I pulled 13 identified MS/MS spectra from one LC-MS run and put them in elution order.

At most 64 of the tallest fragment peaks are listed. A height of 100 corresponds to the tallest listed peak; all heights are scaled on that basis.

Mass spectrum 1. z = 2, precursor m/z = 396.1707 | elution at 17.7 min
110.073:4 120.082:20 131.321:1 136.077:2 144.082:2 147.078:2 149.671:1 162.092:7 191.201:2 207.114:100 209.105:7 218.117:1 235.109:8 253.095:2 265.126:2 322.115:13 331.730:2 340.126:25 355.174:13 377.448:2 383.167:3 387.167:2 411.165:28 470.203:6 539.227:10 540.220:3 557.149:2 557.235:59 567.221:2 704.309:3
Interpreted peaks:
110.073  H immonium
120.082  F immonium
147.078  y1
207.114  a2
209.105  internal HA
218.117  y2
235.109  b2
253.095  internal DH
322.115  internal SDH-H2O
340.126  internal SDH
355.174  y3
387.167  precursor-H2O(2+)
411.165  internal SDHA
470.203  y4
539.227  y5-H2O
557.235  y5
704.309  y6
Suggested sequence: SFSDHAQ (confidence 99%)

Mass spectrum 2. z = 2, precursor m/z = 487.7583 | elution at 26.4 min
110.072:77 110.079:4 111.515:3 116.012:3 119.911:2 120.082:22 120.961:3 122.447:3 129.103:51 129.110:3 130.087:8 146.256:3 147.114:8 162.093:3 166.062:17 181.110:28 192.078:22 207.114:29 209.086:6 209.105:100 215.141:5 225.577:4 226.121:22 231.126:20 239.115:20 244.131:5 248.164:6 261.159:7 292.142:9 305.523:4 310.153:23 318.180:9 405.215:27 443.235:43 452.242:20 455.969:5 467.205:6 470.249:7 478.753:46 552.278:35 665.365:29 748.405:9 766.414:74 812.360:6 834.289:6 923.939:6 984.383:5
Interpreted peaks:
110.072  H immonium
120.082  F immonium
129.103  y1-H2O
130.087  y1-NH3
147.114  y1
181.110  a2
209.105  b2
215.141  internal TL
239.115  internal HT
244.131  y2-NH3
261.159  y2
292.142  b3-H2O
310.153  b3
318.180  y3
405.215  y4
443.235  y8-H2O(2+)
452.242  y8(2+)
478.753  precursor-H2O(2+)
552.278  y5
665.365  y6
748.405  y7-H2O
766.414  y7
Suggested sequence: AHTLFSGNK (confidence 99%)

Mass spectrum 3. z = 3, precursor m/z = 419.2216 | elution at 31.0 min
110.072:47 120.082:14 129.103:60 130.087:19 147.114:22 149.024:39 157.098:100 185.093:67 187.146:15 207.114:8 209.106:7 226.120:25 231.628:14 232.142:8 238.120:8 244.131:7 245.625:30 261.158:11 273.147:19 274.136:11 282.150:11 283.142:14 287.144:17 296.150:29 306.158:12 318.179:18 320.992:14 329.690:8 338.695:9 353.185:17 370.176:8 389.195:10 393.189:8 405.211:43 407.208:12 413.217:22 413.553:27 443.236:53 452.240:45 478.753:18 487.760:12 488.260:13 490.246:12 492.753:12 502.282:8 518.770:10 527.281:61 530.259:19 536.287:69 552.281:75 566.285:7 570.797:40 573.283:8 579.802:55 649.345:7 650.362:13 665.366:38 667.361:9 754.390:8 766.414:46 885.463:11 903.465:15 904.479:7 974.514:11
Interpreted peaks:
110.072  H immonium
120.082  F immonium
129.103  y1-H2O
130.087  y1-NH3
147.114  y1
157.098  a2
185.093  b2
209.106  internal AH
244.131  y2-NH3
245.625  b5(2+)
261.158  y2
282.150  b3
287.144  b6-H2O(2+)
296.150  b6(2+)
306.158  internal PAH
318.179  y3
353.185  b4
393.189  internal SPAH
405.211  y4
407.208  internal PAHT
413.217  precursor-H2O(3+)
413.553  precursor-H2O(3+) 13C
443.236  y8-H2O(2+)
452.240  y8(2+)
478.753  y9-H2O(2+)
487.760  y9(2+)
488.260  y9(2+) 13C
490.246  b5
527.281  y10-H2O(2+)
536.287  y10(2+)
552.281  y5
570.797  y11-H2O(2+)
573.283  b6-H2O
579.802  y11(2+)
665.366  y6
667.361  internal PAHTLF
766.414  y7
885.463  y8-H2O
974.514  y9
Suggested sequence: PSPAHTLFSGNK (confidence 99%)

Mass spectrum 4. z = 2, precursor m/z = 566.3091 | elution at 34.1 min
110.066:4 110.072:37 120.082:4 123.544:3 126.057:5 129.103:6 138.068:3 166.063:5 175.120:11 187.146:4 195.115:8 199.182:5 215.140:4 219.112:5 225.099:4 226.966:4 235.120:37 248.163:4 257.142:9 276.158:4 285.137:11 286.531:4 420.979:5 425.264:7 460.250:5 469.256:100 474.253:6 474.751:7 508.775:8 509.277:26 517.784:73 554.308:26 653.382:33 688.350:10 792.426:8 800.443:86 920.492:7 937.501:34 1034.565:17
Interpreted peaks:
110.072  H immonium
120.082  F immonium
175.120  y1
195.115  b2
235.120  internal PH
257.142  internal HF-CO
285.137  internal HF
425.264  y3
460.250  y7-H2O(2+)
469.256  y7(2+)
508.775  y8-H2O(2+)
509.277  y8-NH3(2+)
517.784  y8(2+)
554.308  y4
653.382  y5
800.443  y6
920.492  y7-NH3
937.501  y7
1034.565  y8
Suggested sequence: PPHFVEHIR (confidence 99%)

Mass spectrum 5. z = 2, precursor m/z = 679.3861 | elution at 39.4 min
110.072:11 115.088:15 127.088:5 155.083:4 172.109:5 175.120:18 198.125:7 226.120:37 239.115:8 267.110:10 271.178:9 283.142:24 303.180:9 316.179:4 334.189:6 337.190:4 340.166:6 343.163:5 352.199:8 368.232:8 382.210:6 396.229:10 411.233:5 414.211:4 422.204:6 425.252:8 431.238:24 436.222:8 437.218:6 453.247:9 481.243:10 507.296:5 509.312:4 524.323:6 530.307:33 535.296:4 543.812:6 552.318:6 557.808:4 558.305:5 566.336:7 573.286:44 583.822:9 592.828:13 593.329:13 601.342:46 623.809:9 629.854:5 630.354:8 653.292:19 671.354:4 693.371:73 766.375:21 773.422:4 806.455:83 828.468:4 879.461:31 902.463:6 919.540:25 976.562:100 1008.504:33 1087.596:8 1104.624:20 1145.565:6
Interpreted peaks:
127.088  internal GP-CO
155.083  internal GP
175.120  y1
198.125  internal PQ-CO
226.120  internal PQ
283.142  internal GPQ
303.180  y2
340.166  internal GPQG
382.210  b4
396.229  internal PQGL
414.211  y3-NH3
422.204  b5-NH3
431.238  y3
509.312  internal PQGLL
524.323  a6
530.307  y4
535.296  b6-NH3
552.318  b6
592.828  y10-NH3(2+)
593.329  y10-NH3(2+) 13C
601.342  y10(2+)
629.854  y11(2+)
630.354  y11(2+) 13C
693.371  y5
806.455  y6
828.468  b8
919.540  y7
976.562  y8
1087.596  y9-NH3
1104.624  y9
Suggested sequence: VGPQGLLYVQQR (confidence 99%)

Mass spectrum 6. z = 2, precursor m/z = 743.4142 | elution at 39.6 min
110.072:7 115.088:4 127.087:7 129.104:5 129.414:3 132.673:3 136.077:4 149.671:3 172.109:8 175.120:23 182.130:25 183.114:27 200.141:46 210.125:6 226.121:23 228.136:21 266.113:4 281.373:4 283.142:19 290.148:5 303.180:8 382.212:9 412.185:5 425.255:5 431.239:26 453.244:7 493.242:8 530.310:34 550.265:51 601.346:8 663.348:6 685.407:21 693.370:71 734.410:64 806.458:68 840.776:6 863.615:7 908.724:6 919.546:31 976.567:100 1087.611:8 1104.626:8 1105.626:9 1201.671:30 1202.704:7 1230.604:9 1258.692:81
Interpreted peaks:
136.077  Y immonium
175.120  y1
200.141  a2
210.125  b2-H2O
226.121  internal PQ
228.136  b2
283.142  internal GPQ
303.180  y2
382.212  b4
431.239  y3
493.242  b5-NH3
530.310  y4
550.265  b6-NH3
601.346  y10(2+)
663.348  b7-NH3
693.370  y5
734.410  precursor-H2O(2+)
806.458  y6
919.546  y7
976.567  y8
1104.626  y9
1105.626  y9 13C
1201.671  y10
1258.692  y11
Suggested sequence: QVGPQGLLYVQQR (confidence 99%)

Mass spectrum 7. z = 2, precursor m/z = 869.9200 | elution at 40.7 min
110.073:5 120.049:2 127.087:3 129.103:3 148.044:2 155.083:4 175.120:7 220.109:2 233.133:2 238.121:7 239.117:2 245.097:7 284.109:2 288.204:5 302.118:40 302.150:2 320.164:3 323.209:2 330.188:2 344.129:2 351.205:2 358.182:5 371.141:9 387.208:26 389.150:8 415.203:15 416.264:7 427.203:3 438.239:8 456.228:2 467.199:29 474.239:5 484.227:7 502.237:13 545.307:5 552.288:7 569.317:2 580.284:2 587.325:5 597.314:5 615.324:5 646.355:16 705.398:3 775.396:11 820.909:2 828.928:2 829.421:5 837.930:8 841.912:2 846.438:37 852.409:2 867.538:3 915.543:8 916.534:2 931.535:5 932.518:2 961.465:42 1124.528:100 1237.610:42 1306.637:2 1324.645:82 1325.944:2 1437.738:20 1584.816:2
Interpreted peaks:
127.087  a2
155.083  b2
175.120  y1
238.121  b3-CH4SO
245.097  internal PM[Oxidation]
284.109  b3-H2O
288.204  y2
302.118  b3
351.205  b4-CH4SO
358.182  internal PM[Oxidation]I
387.208  a4
415.203  b4
416.264  y3
438.239  b5-CH4SO
474.239  a5
484.227  b5-H2O
502.237  b5
545.307  y4
587.325  a6
597.314  b6-H2O
615.324  b6
646.355  y5
775.396  y6
837.930  precursor-CH4SO(2+)
846.438  y7
961.465  y8
1124.528  y9
1237.610  y10
1306.637  y11-H2O
1324.645  y11
1437.738  y12
Suggested sequence: GPM[Oxidation]ISIYDAETEQLR (confidence 99%)

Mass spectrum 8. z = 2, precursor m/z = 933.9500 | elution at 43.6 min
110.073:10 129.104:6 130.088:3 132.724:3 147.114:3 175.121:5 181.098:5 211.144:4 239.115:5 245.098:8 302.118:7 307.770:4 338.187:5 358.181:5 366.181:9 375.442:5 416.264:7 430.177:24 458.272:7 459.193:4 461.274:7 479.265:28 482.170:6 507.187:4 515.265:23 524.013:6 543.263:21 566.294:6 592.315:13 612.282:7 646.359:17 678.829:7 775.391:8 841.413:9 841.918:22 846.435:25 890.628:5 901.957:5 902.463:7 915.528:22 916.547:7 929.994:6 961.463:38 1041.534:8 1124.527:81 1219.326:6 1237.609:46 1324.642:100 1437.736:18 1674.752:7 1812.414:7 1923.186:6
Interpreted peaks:
175.121  y1
245.098  internal PM[Oxidation]
302.118  internal GPM[Oxidation]
358.181  internal PM[Oxidation]I
366.181  b5-CH4SO
416.264  y3
430.177  b5
479.265  b6-CH4SO
515.265  a6
543.263  b6
566.294  b7-CH4SO
612.282  b7-H2O
646.359  y5
775.391  y6
841.413  y14(2+)
846.435  y7
901.957  precursor-CH4SO(2+)
902.463  precursor-CH4SO(2+) 13C
961.463  y8
1124.527  y9
1237.609  y10
1324.642  y11
1437.736  y12
Suggested sequence: AGGPM[Oxidation]ISIYDAETEQLR (confidence 99%)

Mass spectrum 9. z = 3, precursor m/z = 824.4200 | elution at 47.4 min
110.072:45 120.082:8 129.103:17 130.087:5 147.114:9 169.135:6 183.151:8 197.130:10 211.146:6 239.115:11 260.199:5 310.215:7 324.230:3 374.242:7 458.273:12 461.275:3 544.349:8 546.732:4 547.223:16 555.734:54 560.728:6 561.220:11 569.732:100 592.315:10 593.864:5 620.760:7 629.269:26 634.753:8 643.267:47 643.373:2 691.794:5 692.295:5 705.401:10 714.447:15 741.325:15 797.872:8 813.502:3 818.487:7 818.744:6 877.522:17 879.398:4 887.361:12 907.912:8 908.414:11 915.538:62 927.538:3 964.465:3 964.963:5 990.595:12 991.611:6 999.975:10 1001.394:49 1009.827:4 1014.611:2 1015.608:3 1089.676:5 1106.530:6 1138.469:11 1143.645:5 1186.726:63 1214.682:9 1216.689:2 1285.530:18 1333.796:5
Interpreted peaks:
110.072  H immonium
120.082  F immonium
129.103  y1-H2O
130.087  y1-NH3
147.114  y1
169.135  internal PV-CO
197.130  internal PV
260.199  y2
310.215  internal PVI
374.242  y3
544.349  y5
560.728  b9-H2O(2+)
561.220  b9-NH3(2+)
569.732  b9(2+)
593.864  y11(2+)
634.753  b10-NH3(2+)
643.267  b10(2+)
691.794  b11(2+)
692.295  b11(2+) 13C
714.447  y7
741.325  b12(2+)
797.872  b13(2+)
818.744  precursor-NH3(3+)
877.522  y8
879.398  b14(2+)
887.361  b7
907.912  b15(2+)
908.414  b15(2+) 13C
964.465  b16(2+)
964.963  b16(2+) 13C
990.595  y9
999.975  b17(2+)
1001.394  b8
1089.676  y10
1106.530  b19(2+)
1138.469  b9
1186.726  y11
1285.530  b10
1333.796  y12
Suggested sequence: NDREENENHFPVIYGIAVNIK (confidence 98%)

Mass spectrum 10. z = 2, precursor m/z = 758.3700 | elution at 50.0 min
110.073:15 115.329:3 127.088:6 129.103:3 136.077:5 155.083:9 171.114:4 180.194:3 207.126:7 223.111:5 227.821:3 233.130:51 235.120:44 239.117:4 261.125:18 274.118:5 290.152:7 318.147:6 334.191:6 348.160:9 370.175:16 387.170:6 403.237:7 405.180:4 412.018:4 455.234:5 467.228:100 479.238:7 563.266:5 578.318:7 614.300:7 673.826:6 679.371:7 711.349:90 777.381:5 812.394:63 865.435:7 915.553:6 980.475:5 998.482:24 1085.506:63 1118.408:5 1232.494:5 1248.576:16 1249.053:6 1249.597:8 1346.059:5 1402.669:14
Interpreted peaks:
110.073  H immonium
127.088  internal GP-CO
136.077  Y immonium
155.083  internal GP
171.114  b2
207.126  internal PH-CO
233.130  internal PY-CO
235.120  internal PH
261.125  internal PY
274.118  internal SW
318.147  internal GPY
334.191  internal PHV
348.160  internal PYS
370.175  y3
405.180  internal GPYS
467.228  y4
614.300  y5
711.349  y6
812.394  y7
980.475  y8-H2O
998.482  y8
1085.506  y9
1248.576  y10
1402.669  y12
Suggested sequence: IGPYSWTPFPHVD (confidence 99%)

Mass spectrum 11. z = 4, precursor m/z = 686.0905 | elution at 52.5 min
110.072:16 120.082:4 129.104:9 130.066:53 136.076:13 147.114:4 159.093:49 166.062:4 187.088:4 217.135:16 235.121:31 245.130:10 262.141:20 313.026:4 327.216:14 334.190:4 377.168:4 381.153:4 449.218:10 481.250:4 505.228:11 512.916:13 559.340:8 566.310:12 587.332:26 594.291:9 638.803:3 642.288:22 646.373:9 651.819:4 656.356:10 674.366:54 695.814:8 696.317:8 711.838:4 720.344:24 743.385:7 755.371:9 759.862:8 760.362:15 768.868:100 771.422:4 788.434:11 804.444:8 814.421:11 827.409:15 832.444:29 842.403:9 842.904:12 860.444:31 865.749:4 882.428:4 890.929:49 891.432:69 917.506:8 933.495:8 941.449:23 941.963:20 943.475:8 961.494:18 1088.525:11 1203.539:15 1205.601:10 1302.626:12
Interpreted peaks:
110.072  H immonium
120.082  F immonium
129.104  y1-H2O
136.076  Y immonium
147.114  y1
159.093  W immonium
217.135  internal PF-CO
235.121  internal PH
245.130  internal PF
262.141  y2
327.216  b3
334.190  internal PHV
377.168  y3
381.153  internal HQD
449.218  internal PHVD
481.250  b8(2+)
505.228  y4
512.916  y12(3+)
559.340  a5
587.332  b5
594.291  y14(3+)
642.288  y5
646.373  a6
651.819  y10(2+)
656.356  b6-H2O
674.366  b6
720.344  y11(2+)
755.371  y6
759.862  y12-H2O(2+)
760.362  y12-NH3(2+)
768.868  y12(2+)
827.409  b14(2+)
842.403  y13(2+)
842.904  y13(2+) 13C
860.444  b7
865.749  b21(3+)
890.929  y14(2+)
891.432  y14(2+) 13C
933.495  a8
941.449  y7
943.475  b8-H2O
961.494  b8
1088.525  y8
1203.539  y9
1302.626  y10
Suggested sequence: RIGPYSWTPFPHVDFWLHQDDK (confidence 99%)

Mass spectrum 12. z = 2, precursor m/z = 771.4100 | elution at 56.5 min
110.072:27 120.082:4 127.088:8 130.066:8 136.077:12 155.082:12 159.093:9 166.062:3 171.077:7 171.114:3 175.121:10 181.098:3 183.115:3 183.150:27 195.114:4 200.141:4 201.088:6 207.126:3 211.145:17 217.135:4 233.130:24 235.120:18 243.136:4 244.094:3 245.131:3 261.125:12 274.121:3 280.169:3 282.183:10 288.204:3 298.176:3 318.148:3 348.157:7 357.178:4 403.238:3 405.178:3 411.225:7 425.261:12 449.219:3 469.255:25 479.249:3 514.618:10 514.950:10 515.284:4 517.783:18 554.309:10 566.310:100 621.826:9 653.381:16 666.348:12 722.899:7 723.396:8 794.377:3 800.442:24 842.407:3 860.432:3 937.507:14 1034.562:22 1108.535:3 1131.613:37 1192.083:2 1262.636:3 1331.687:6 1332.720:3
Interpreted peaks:
110.072  H immonium
120.082  F immonium
175.121  y1
183.150  a2
195.114  internal PP
201.088  internal AE
207.126  internal PH-CO
211.145  b2
235.120  internal PH
282.183  b3
288.204  y2
411.225  b4
425.261  y3
469.255  y7(2+)
517.783  y8(2+)
554.309  y4
566.310  y9(2+)
621.826  y10-H2O(2+)
653.381  y5
666.348  y11(2+)
722.899  y12(2+)
723.396  y12(2+) 13C
800.442  y6
937.507  y7
1034.562  y8
1131.613  y9
1331.687  y11
Suggested sequence: PLAEPPHFVEHIR (confidence 90%)

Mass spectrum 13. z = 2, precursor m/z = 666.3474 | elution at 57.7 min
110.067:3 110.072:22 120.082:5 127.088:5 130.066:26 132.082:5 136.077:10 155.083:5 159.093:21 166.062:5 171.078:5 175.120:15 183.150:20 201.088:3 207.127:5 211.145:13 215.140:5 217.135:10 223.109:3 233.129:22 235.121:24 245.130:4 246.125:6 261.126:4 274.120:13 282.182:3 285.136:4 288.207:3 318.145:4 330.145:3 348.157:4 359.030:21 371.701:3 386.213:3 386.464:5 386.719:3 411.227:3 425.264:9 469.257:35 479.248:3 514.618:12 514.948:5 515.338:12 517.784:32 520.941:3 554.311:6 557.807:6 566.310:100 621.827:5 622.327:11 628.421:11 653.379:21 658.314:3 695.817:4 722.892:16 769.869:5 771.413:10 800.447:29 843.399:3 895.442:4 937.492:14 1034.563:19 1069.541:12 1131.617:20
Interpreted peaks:
110.072  H immonium
120.082  F immonium
175.120  y1
201.088  b2
207.127  internal PH-CO
235.121  internal PH
285.136  internal HF
288.207  y2
425.264  y3
469.257  y7(2+)
517.784  y8(2+)
554.311  y4
557.807  y9-NH3(2+)
566.310  y9(2+)
621.827  y10-H2O(2+)
622.327  y10-NH3(2+)
653.379  y5
800.447  y6
1034.563  y8
1131.617  y9
Suggested sequence: AEPPHFVEHIR (confidence 99%)

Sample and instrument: Organism(s): Homo sapiens. Frag. method: HCD.